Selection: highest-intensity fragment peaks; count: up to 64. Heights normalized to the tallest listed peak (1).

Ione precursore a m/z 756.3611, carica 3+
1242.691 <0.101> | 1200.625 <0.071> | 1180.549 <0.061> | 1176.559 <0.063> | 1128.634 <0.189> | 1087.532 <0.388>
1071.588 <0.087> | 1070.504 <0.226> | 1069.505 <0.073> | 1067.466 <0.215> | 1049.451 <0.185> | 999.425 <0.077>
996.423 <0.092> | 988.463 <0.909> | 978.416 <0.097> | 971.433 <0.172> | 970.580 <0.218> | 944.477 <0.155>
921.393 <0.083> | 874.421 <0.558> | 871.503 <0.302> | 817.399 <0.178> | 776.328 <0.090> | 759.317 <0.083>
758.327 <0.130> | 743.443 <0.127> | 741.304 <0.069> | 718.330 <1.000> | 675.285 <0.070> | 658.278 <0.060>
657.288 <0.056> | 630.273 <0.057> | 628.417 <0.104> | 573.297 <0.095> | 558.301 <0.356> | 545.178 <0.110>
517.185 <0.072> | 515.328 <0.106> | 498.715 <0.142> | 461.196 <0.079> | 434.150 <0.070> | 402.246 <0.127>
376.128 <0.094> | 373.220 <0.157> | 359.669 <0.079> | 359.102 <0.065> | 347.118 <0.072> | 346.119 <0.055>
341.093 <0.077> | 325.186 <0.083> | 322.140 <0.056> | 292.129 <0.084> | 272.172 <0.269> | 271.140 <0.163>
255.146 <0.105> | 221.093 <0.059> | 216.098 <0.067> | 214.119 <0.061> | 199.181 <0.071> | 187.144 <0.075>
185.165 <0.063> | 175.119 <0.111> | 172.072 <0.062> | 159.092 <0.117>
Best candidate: QSC[Carbamidomethyl]WLTYGAIVNGVC[Carbamidomethyl]GQTPR
Chance of being right: 99%
Elemental formula: C97H151N29O30S2
Theoretical neutral mass: 2266.0623 Da
Precursor mass error: -0.4 ppm
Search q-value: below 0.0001
Residues the ladder does not order: Q1-S2, W4-G8, G16-Q17
Peak annotations:
159.09  imm W
172.07  int. NG
175.12  y1
214.12  int. VN
216.10  b2
221.09  int. YG
255.15  y2-NH3
271.14  y5-NH3++
272.17  y2
292.13  int. YGA
322.14  int. TYG
346.12  int. C[Carbamidomethyl]GQ
347.12  int. C[Carbamidomethyl]W
359.10  b3-NH3
359.67  y6++
373.22  y3
376.13  b3
434.15  int. SC[Carbamidomethyl]W
545.18  b4-NH3
558.30  y5
657.29  b5-H2O
718.33  y6
758.33  b6-H2O
759.32  b6-NH3
817.40  y7
874.42  y8
921.39  b7-H2O
971.43  y9-NH3
978.42  b8-H2O
988.46  y9
996.42  b8
1049.45  b9-H2O
1067.47  b9
1070.50  y10-NH3
1087.53  y10
1180.55  b10
1200.63  y11

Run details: Protein digestion was performed with trypsin. Note that fragmentation was by HCD.